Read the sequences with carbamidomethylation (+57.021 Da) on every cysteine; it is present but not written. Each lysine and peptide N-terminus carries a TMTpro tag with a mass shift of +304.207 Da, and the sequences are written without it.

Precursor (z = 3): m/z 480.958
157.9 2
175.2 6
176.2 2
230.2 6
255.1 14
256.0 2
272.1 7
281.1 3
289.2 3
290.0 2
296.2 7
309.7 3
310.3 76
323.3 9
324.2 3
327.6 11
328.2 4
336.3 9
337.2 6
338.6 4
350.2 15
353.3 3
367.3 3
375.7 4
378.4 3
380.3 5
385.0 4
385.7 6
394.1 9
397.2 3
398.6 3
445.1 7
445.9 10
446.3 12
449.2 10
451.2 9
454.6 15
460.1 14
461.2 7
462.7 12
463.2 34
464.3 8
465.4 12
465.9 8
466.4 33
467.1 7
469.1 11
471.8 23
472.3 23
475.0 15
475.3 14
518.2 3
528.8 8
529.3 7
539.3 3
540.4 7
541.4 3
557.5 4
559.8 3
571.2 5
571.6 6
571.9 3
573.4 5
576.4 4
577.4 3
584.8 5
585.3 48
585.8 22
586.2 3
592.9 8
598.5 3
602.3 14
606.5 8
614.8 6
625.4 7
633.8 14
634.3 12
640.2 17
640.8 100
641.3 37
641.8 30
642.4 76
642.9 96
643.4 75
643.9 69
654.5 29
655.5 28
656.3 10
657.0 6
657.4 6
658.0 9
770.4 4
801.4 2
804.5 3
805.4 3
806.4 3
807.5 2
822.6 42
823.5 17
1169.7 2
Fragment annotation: 175.2 [y1], 255.1 [y2-NH3], 272.1 [y2], 310.3 [b3^2], 327.6 [y6^2], 367.3 [y3-H2O], 378.4 [a1], 394.1 [b5^2], 463.2 [b2], 464.3 [b2 isotope], 475.0 [precursor-H2O^3], 528.8 [b8^2], 557.5 [y5], 585.3 [b9^2], 602.3 [b3-NH3], 633.8 [b10^2], 654.5 [y6], 822.6 [y8], 823.5 [y8 isotope], 1169.7 [b9]
Proposed peptide: TGRPAPTALPR
Probability: 99%
Theoretical neutral mass: 1439.8533 Da; Matched intensity: 26%; Bond coverage: 7 of 10; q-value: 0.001; Organism: Streptomyces formicae; Residues whose order the peaks leave open: T1-G2, P4-A5, T7-A8

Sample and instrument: Material from Streptomyces formicae was analysed. Digested with trypsin. Instrument: Orbitrap Eclipse, CID. Low-resolution MS/MS; allow 0.5 m/z on fragment masses.